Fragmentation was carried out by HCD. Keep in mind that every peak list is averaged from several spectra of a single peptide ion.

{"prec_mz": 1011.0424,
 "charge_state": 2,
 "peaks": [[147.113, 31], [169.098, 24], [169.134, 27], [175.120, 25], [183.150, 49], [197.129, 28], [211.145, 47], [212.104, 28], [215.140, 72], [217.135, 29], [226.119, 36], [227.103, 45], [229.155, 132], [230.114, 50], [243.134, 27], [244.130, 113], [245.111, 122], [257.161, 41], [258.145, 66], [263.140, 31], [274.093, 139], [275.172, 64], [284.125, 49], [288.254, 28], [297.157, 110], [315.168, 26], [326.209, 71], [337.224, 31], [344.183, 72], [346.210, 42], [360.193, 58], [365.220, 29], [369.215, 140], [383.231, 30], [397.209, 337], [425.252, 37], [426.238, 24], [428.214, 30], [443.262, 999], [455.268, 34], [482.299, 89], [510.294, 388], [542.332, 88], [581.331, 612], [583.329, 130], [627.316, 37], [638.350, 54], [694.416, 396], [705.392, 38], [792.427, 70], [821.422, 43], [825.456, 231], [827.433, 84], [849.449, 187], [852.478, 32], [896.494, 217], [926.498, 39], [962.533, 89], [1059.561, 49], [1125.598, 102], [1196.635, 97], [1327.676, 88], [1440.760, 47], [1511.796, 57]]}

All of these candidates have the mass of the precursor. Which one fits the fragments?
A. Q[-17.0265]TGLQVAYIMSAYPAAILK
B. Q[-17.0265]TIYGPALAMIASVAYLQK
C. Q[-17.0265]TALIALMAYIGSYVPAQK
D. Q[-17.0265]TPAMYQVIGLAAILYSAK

C
The number of matched b and y ions is 1 for A, 3 for B, 22 for C and 5 for D.

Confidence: 0.99
Explained peaks:
443.262 y4
581.331 b6
694.416 b7
510.294 b5
397.209 b4
825.456 b8
896.494 b9
849.449 y8
369.215 a4
297.157 int(PAQ)
1125.598 y10
1196.635 y11
962.533 y9
482.299 a5
1327.676 y12
542.332 y5
792.427 y7
258.145 y2-NH3
275.172 y2
360.193 int(YVP)
1511.796 y14
1059.561 b10
284.125 b3
1440.760 y13
346.210 y3
257.161 y2-H2O
705.392 y6
425.252 y4-H2O
263.140 int(YV)
147.113 y1
197.129 int(VP)
169.134 int(VP-CO)
426.238 y4-NH3
169.098 int(PA)